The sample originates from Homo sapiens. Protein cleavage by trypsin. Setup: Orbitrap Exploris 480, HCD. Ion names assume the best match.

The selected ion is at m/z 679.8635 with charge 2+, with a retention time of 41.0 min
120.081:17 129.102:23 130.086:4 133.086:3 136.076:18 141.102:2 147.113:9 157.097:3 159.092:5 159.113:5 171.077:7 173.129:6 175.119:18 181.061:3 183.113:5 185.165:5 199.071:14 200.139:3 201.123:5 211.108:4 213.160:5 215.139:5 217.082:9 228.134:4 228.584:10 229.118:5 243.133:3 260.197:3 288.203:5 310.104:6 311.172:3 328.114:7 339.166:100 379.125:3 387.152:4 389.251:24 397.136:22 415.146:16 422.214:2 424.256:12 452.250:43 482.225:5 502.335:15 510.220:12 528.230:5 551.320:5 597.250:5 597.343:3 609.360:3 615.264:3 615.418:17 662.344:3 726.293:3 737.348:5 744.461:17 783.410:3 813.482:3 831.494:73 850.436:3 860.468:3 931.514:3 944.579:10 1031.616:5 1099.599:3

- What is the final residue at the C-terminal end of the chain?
  Arginine, i.e. R.

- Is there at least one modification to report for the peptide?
  Yes, the peptide bears cyclisation to pyroglutamate on the N-terminus.

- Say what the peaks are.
  * 175.12 = y1+ +R
* 288.20 = y2+ +L
* 389.25 = y3+ +T
* 502.34 = y4+ +I
* 615.42 = y5+ +L
* 744.46 = y6+ +E
* 831.49 = y7+ +S
* 944.58 = y8+ +L
* 1031.62 = y9+ +S
* 199.07 = b2+ +[Gln->pyro-Glu]-QS
* 328.11 = b3+ +E
* 415.15 = b4+ +S
* 528.23 = b5+ +L
* 615.26 = b6+ +S
* 813.48 = y7-H2O+
* 181.06 = b2-H2O+
* 310.10 = b3-H2O+
* 397.14 = b4-H2O+
* 510.22 = b5-H2O+
* 597.25 = b6-H2O+
* 726.29 = b7-H2O+
* 171.08 = a2+
* 387.15 = a4+
* 173.13 = internal SL-CO
* 183.11 = internal SL-H2O
* 201.12 = internal SL
* 215.14 = internal IT
* 217.08 = internal SE
* 243.13 = internal EL

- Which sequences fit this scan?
  [Gln->pyro-Glu]-QSESLSELITLR
Confidence in the match: 99%

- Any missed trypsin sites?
  None present.

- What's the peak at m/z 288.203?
  The ion y2+ accounts for m/z 288.203: the last 2 residues (LR), charge 1+.